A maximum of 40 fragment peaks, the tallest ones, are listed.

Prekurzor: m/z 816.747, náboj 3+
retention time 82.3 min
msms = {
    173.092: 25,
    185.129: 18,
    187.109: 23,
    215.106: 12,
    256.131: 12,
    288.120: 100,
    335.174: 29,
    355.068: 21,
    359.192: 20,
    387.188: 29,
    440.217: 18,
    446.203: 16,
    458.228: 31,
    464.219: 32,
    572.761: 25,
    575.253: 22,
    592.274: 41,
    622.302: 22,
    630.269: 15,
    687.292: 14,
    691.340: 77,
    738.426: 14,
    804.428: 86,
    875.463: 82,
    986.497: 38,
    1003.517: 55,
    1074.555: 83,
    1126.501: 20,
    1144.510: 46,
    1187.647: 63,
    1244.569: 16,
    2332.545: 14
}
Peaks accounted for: 335.174 [y3+], 464.219 [y4+], 592.274 [y5+], 691.340 [y6+], 804.428 [y7+], 875.463 [y8+], 1003.517 [y9+], 1074.555 [y10+], 1187.647 [y11+], 173.092 [b2+], 288.120 [b3+], 387.188 [b4+], 458.228 [b5+], 630.269 [b7+], 687.292 [b8+], 446.203 [y4-H2O+], 575.253 [y5-NH3+], 986.497 [y9-NH3+], 440.217 [b5-H2O+], 1144.510 [b13-H2O+], 359.192 [a4+], 185.129 [LA internal]
Candidate: TADVAGDGTTTATVLAQAIVQEGMK (99%)
Theoretical neutral mass: 2447.2214 Da | Matched intensity: 84% | Bond coverage: 15 of 24 | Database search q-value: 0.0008 | Species: Alcaligenes xylosoxydans | Stretches of unproven order: T1-A2, G6-D7, T9-V14, G23-K25

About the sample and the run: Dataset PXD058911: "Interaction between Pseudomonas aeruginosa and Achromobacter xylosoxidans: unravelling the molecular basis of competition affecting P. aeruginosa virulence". The study's record names Pseudomonas aeruginosa and Achromobacter xylosoxidans. The digesting enzyme was trypsin. Acquisition instrument: Q Exactive HF.